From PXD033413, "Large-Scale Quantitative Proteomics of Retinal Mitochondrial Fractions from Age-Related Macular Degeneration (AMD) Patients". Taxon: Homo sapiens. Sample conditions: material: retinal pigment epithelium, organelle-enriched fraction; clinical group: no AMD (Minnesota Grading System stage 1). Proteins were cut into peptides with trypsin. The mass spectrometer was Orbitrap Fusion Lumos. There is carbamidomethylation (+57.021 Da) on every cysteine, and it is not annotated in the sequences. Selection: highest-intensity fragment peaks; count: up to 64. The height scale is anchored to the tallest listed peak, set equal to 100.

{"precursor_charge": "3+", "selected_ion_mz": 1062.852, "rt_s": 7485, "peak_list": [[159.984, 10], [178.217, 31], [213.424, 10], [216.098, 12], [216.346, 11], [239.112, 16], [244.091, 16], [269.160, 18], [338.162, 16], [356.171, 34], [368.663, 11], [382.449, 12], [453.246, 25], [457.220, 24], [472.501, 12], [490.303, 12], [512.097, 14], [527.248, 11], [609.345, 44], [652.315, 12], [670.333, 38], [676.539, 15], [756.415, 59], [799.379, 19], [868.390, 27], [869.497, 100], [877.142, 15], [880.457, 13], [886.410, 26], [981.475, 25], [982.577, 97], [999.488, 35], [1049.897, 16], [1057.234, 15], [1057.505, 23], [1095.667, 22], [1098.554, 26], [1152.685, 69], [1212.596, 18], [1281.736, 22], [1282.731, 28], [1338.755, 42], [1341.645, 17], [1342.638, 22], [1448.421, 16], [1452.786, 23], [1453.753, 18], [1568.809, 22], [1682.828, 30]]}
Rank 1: FAHTNVESLVNEYDDNGEGIILFRPSHL
Match probability: 0.99
Modifications: none
Monoisotopic mass: 3185.5418 Da
Bond coverage: 21 of 27
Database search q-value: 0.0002
Protein's organism: Homo sapiens
Precursor neutral mass: 3185.534 Da
Cleavage: one end was not made by the enzyme
Stretches of unproven order: F1-H3, N5-V6, P25-S26, H27-L28
Assignments:
216.098,internal TN
239.112,internal HT
244.091,internal NE
269.160,y2
338.162,b3-H2O
356.171,b3
453.246,y4
457.220,b4
609.345,y5
652.315,b6-H2O
670.333,b6
756.415,y6
799.379,b7
868.390,b8-H2O
869.497,y7
886.410,b8
981.475,b9-H2O
982.577,y8
999.488,b9
1095.667,y9
1098.554,b10
1152.685,y10
1212.596,b11
1281.736,y11
1282.731,y11 isotope
1338.755,y12
1341.645,b12
1342.638,b12 isotope
1452.786,y13
1682.828,y15